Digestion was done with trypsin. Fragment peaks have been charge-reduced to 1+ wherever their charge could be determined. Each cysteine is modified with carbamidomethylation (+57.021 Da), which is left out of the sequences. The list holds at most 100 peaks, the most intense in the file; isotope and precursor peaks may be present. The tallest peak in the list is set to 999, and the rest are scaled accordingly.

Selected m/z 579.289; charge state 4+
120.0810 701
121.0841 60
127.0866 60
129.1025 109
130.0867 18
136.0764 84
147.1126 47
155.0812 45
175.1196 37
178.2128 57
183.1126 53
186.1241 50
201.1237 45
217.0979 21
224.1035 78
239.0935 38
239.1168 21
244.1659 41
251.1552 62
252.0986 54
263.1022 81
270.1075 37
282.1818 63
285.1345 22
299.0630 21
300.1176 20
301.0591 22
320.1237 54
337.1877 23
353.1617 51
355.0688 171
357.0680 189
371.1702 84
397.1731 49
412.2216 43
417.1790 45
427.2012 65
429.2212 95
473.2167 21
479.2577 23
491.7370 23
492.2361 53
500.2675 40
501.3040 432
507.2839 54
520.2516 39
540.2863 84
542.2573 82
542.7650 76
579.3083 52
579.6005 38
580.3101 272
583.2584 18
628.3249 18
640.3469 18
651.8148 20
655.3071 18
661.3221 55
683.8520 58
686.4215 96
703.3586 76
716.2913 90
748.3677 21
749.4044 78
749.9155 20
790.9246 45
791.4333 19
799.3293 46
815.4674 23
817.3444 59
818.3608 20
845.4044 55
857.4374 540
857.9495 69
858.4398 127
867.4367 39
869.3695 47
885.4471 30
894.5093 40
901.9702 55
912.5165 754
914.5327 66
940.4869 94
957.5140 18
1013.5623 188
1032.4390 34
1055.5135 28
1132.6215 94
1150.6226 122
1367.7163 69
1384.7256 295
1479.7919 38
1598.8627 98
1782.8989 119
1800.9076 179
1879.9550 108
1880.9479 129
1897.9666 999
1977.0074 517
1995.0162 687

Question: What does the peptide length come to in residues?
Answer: A total of 22 residues.

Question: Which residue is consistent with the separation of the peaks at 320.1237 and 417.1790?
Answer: Subtraction gives 97.0553, which matches the residue mass of proline (P) (97.0528).

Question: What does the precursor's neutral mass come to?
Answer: With 1.00728 as the proton mass, (m/z − 1.00728) × 4 = 2313.127 Da.

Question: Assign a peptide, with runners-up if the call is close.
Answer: FN[+0.9840]GPPSDTLSFHTPEGKPGTVK 98%

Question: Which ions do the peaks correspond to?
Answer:
y1: 147.1126
y5: 501.3040
y5^2: 251.1552
y7: 686.4215
y8: 815.4674
y9: 912.5165
y10: 1013.5623
y10^2: 507.2839
y11: 1150.6226
y13: 1384.7256
y14^2: 749.4044
y15: 1598.8627
y16^2: 857.4374
y17: 1800.9076
y18: 1897.9666
y19: 1995.0162
b2: 263.1022
b3: 320.1237
b4: 417.1790
b7: 716.2913
b8: 817.3444
y1-H2O: 129.1025
y1-NH3: 130.0867
y9-H2O: 894.5093
y11-H2O: 1132.6215
y12-H2O^2: 640.3469
y13-H2O^2: 683.8520
y14-H2O: 1479.7919
y15-H2O^2: 790.9246
y17-H2O: 1782.8989
y18-H2O: 1879.9550
y18-H2O^2: 940.4869
y19-H2O: 1977.0074
b6-H2O: 583.2584
b8-H2O: 799.3293
int(GP-CO): 127.0866
int(GP): 155.0812
int(LS-H2O): 183.1126
int(GK): 186.1241
int(LS): 201.1237
int(N[+0.9840]GP): 270.1075
int(FH): 285.1345
int(PSD): 300.1176
int(PPSD): 397.1731
int(PEGK): 412.2216
int(SFHT): 473.2167
immonium F: 120.0810
immonium F 13C: 121.0841
y15-H2O^2 13C: 791.4333
y18-H2O 13C: 1880.9479

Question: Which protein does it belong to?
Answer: Hemolin (LOC118275568, A0A9R0DWQ6, Spodoptera frugiperda), residues 893 to 914; it is shared, with other genes numbering 2.

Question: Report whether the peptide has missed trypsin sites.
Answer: Missed cleavages: none.

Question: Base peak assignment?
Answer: mz=1897.9666; ion=y18; description=the last 18 residues (PSDTLSFHTPEGKPGTVK), charge 1+